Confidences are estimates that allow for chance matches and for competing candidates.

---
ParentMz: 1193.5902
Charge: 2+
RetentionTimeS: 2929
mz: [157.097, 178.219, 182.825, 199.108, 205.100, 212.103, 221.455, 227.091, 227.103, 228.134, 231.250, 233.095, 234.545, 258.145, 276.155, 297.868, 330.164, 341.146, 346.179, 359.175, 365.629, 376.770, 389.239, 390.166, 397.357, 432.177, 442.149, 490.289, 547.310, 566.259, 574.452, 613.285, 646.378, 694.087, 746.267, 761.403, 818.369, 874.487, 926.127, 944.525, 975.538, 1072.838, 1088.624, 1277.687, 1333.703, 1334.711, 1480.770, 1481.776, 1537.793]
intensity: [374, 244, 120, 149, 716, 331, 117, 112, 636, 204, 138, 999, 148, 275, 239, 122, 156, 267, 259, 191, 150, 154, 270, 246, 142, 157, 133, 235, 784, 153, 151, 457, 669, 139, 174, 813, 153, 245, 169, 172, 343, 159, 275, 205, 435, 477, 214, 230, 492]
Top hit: TMINPEYGFGGMLTIDVGTLEK
Confidence in the match: firm
Chemical formula: C106H168N24O34S2 | Calculated monoisotopic mass: 2385.1596 Da | Matched intensity: 74% | Bonds covered: 14 of 21 | Protein: Cystathionine gamma-synthase (Fjoh_2131, A5FI08) | Organism: Flavobacterium johnsoniae | Precursor neutral mass: 2385.166 Da
Interpreted peaks: 157.10 int. VG, 199.11 int. PE-28, 205.10 a2, 212.10 int. NP, 227.10 int. PE, 228.13 int. IN, 233.10 b2, 258.15 y2-18, 276.16 y2, 330.16 int. TID, 341.15 int. NPE, 346.18 b3, 359.18 int. MIN, 389.24 y3, 390.17 int. PEY, 490.29 y4, 547.31 y5, 646.38 y6, 761.40 y7, 874.49 y8, 975.54 y9, 1088.62 y10, 1333.70 y13, 1334.71 y13+i, 1480.77 y14, 1481.78 y14+i, 1537.79 y15

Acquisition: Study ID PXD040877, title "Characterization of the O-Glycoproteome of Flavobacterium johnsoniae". The biological material was derived from Flavobacterium johnsoniae UW101. The sample: strain: UW101; extract: SDS-PAGE gel bands, trypsin digest. Proteins were proteolysed with trypsin. Mass spectrometer: Orbitrap Fusion Lumos.